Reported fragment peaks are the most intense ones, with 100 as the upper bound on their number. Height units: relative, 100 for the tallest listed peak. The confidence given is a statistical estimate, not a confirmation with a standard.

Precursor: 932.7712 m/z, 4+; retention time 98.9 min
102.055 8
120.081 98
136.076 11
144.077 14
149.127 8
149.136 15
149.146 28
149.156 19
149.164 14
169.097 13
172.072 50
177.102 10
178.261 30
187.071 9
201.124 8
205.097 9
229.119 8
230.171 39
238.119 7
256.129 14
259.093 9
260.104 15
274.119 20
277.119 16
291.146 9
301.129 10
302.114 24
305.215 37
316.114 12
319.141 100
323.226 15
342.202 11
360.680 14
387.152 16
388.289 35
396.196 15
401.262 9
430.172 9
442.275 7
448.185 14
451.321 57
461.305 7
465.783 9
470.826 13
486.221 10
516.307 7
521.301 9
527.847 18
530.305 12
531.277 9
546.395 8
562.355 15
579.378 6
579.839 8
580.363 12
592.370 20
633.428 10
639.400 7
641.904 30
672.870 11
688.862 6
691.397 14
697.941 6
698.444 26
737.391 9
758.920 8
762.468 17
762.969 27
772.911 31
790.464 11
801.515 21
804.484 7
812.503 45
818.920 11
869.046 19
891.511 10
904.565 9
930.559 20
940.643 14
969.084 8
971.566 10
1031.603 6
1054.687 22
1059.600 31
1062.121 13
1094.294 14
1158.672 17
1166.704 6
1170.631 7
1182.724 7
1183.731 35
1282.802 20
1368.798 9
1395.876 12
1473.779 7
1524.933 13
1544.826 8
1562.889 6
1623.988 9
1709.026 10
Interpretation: NGFEPASLK(tmtpro)EEVGEEAIVELVENGK(tmtpro)K(tmtpro) 0.99
Modified residues: a TMTpro tag on K9, a TMTpro tag on K25 and a TMTpro tag on K26; Molecular formula: C147[13C]21H274N34[15N]6O53; Theoretical neutral mass: 3727.0502 Da; Intensity explained: 65%; Bonds covered: 16 of 25; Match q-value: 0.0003; Species: Mus musculus; Order not fixed by the main ion series: N1-G2, P5-L8, K9-V12, G13-E14, G24-K25
Assignments: 102.055 immonium E, 120.081 immonium F, 144.077 a2, 169.097 internal PA, 172.072 b2, 177.102 internal GF-CO, 187.071 internal GE, 201.124 internal SL, 205.097 internal GF, 229.119 internal EV, 238.119 internal PAS-H2O, 256.129 internal PAS, 259.093 internal EE, 277.119 internal FE, 291.146 a3, 301.129 b3-H2O, 302.114 b3-NH3, 305.215 whole tag, 316.114 internal GEE, 319.141 b3, 342.202 internal IVE, 387.152 internal GEEA, 430.172 b4-H2O, 448.185 b4, 451.321 y1, 470.826 y3++, 527.847 y4++, 546.395 internal LK(tmtpro), 562.355 internal K(tmtpro)E, 592.370 y5++, 633.428 internal SLK(tmtpro), 641.904 y6++, 691.397 internal K(tmtpro)EE, 698.444 y7++, 762.468 internal SLK(tmtpro)E, 762.969 y8++, 790.464 internal K(tmtpro)EEV, 801.515 internal PASLK(tmtpro), 804.484 internal LK(tmtpro)EE, 812.503 y9++, 869.046 y10++, 904.565 y11++, 930.559 internal PASLK(tmtpro)E, 940.643 y3, 969.084 y12++, 971.566 y18+++, 1054.687 y4, 1062.121 y14++, 1094.294 y22+++, 1166.704 y5-NH3, 1183.731 y5, 1282.802 y6, 1395.876 y7, 1524.933 y8, 1623.988 y9

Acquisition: The sample is from Mus musculus. The protein sample was treated with trypsin for digestion. The instrument in this experiment was Orbitrap Fusion Lumos; ions were fragmented by HCD.